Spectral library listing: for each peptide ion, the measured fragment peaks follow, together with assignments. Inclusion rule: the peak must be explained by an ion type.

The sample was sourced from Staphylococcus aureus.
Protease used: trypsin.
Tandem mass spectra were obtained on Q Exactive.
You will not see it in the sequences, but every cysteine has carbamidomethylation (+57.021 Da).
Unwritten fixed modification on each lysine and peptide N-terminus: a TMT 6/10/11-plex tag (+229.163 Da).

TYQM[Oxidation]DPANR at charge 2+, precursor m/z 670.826
112.087, 2 = Imm-R-NH3
158.092, 2 = y1-NH3
169.096, 2 = int. PA
175.119, 11 = y1
230.170, 10 = tag ion
272.135, 4 = y2-NH3
283.140, 3 = int. PAN
289.162, 1 = y2
303.223, 3 = a1
331.217, 8 = b1
439.241, 2 = y4-H2O
440.225, 9 = y4-NH3
457.251, 100 = y4
466.286, 6 = a2
494.281, 6 = b2
594.345, 4 = a3
622.339, 7 = b3
705.377, 4 = b4-CH4SO
783.375, 1 = y7-CH4SO
820.402, 61 = b5-CH4SO
884.401, 9 = b5
946.436, 3 = y8-CH4SO
988.491, 1 = b7-CH4SO
1102.529, 1 = b8-CH4SO
ID confidence: firm

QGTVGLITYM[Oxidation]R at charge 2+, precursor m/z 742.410
112.087, 9 = Imm-R-NH3
136.076, 20 = Imm-Y
158.092, 8 = y1-NH3
175.119, 40 = y1
230.170, 100 = tag ion
358.229, 30 = b1
415.250, 10 = b2
516.298, 21 = b3
522.267, 7 = y4-CH4SO
587.371, 11 = a4
615.366, 19 = b4
672.387, 32 = b5
757.476, 13 = a6
785.471, 57 = b6
805.455, 18 = y7-CH4SO
898.555, 34 = b7
904.527, 8 = y8-CH4SO
981.593, 16 = b8-H2O
999.602, 24 = b8
1005.573, 8 = y9-CH4SO
1062.594, 42 = y10-CH4SO
1144.653, 7 = b9-H2O
ID confidence: firm